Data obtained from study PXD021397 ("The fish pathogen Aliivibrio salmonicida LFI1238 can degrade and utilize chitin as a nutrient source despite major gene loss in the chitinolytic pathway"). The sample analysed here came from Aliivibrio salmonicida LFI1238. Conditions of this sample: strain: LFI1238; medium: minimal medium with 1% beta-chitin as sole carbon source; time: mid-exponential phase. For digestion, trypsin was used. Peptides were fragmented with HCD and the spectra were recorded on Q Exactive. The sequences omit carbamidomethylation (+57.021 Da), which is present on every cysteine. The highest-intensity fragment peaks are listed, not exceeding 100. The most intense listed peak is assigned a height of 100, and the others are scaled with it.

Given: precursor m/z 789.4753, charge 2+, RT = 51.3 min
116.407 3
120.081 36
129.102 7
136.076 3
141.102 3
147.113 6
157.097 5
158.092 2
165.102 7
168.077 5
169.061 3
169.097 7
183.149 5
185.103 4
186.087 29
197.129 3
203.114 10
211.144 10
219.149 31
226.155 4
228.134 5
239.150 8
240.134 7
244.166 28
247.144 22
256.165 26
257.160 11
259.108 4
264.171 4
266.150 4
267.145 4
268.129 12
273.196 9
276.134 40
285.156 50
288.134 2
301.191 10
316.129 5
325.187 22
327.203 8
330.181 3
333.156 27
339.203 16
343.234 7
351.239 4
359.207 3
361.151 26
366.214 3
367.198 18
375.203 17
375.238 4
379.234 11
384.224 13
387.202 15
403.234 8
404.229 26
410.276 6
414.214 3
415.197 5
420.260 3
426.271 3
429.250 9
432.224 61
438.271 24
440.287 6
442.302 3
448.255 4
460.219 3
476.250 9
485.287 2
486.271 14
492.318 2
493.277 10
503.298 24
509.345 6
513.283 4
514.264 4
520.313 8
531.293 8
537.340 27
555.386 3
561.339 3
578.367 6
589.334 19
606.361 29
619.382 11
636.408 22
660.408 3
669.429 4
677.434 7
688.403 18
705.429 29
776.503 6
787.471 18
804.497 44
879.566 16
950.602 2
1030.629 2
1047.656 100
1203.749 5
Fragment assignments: y1 (147.113), y2 (244.166), y3 (343.234), y4 (442.302), y5 (555.386), y6 (669.429), y8 (879.566), y8++ (440.287), y9 (950.602), y10 (1047.656), y12 (1203.749), b2 (247.144), b3 (375.203), b4 (432.224), b5 (531.293), y1-H2O (129.102), y2-H2O (226.155), y10-NH3 (1030.629), b4-H2O (414.214), b4-NH3 (415.197), b5-H2O (513.283), b5-NH3 (514.264), a2 (219.149), a4 (404.229), a5 (503.298), internal PAP (266.150), internal QGV (285.156), internal PLN (325.187), internal NLV (327.203), internal FQG (333.156), internal PAPL (379.234), internal NLVV (426.271), internal PLNL (438.271), internal PAPLN (493.277), internal PLNLV (537.340), internal PAPLNL (606.361), internal PLNLVV (636.408), immonium F (120.081)
First choice: VFQGVPAPLNLVVPK 0.99
Calculated mass: 1576.9341 Da; Backbone bonds with an ion: 12 of 14; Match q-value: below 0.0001; Protein: Ubiquinol-cytochrome c reductase iron-sulfur subunit (VSAL_I2662, B6ELJ3); Organism: Aliivibrio salmonicida; Neutral mass: 1576.936 Da; Order not shown by the fragments: V1-F2, P8-L9